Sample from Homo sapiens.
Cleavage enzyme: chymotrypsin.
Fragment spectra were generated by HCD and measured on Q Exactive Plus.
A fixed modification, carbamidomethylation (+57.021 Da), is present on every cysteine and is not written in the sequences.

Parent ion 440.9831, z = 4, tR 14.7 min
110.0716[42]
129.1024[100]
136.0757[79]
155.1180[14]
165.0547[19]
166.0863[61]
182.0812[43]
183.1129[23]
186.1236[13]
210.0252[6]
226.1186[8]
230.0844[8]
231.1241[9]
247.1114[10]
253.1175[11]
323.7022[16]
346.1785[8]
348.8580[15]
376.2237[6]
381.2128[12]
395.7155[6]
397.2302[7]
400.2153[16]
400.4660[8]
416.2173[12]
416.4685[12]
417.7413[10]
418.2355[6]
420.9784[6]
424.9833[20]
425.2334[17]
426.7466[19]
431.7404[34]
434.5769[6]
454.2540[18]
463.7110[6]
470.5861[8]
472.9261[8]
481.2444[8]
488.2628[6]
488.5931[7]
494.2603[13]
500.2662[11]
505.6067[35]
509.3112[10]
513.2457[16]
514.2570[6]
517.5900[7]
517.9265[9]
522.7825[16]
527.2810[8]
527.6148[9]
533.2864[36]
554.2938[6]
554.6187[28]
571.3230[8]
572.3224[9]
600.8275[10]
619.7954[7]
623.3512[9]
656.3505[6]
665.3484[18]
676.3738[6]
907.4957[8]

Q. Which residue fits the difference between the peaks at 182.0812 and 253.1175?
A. Taking the difference yields 71.0363, in agreement with alanine (A), residue mass 71.0371.

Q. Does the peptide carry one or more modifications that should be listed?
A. Yes. The peptide carries the following: oxidation on M2.

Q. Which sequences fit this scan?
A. VM(ox)GKEGVHGGGLNKKAY [very high, 99%]

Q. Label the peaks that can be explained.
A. 136.0757 imm(Y) | 182.0812 y(1) | 110.0716 imm(H) | 505.6067 y(15)+++ | 554.6187 y(16)+++ | 183.1129 b(2)-CH4SO | 424.9833 precursor-CH4SO++++ | 665.3484 y(13)++ | 454.2540 y(9)++ | 425.2334 precursor-CH4SO++++ iso1 | 522.7825 y(10)++ | 513.2457 b(11)++ | 348.8580 y(10)+++ | 416.2173 y(16)++++ | 416.4685 y(16)++++ iso1 | 381.2128 y(3) | 253.1175 y(2) | 509.3112 y(4) | 600.8275 y(12)++ | 247.1114 b(2) | 623.3512 y(5) | 527.6148 b(16)+++ iso1 | 572.3224 y(11)++ | 907.4957 y(9) | 527.2810 b(16)+++ | 397.2302 y(7)++ | 656.3505 y(13)-H2O++ | 554.2938 b(6)-CH4SO